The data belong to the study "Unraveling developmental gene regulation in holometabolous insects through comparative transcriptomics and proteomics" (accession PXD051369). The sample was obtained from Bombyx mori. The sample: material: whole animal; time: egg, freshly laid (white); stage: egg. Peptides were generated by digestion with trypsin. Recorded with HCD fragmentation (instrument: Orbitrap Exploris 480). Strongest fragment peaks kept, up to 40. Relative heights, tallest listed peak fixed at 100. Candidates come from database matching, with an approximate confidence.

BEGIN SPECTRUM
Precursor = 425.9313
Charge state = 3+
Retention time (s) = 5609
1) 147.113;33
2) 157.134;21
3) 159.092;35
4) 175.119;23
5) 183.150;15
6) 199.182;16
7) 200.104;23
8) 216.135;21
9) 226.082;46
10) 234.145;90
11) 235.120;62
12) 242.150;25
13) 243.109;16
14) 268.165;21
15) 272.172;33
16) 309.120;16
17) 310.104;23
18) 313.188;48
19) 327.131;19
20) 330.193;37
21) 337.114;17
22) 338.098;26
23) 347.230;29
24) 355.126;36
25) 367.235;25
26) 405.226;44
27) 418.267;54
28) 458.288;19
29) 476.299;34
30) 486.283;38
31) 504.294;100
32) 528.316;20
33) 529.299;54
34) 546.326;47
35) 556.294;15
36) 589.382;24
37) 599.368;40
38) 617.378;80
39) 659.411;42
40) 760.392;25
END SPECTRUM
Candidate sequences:
1) HPIGVLLQAISK, probability 99%
PTMs: none
Elemental formula: C59H102N16O15
Calculated mass: 1274.7711 Da
Precursor mass error: +0.8 ppm
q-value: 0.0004
From protein: Protein MEMO1 (A0A8R2AJF4)
Residues: 243-254
Species: Bombyx mori
Observed mass: 1274.772 Da
Stretches of unproven order: H1-P2, I3-G4
Marked peaks: b5 504.29, y2 234.15, b6 617.38, b2 235.12, y4 418.27, y5-NH3 529.30, int(LQA) 313.19, y5 546.33, b4 405.23, y6 659.41, b6-H2O 599.37, b5-H2O 486.28, b3-H2O 330.19, a5 476.30, y1 147.11, y3 347.23, int(PIGV) 367.24, int(LQ) 242.15, a6 589.38, int(QA) 200.10, y2-H2O 216.14, int(PIG) 268.17, y5-H2O 528.32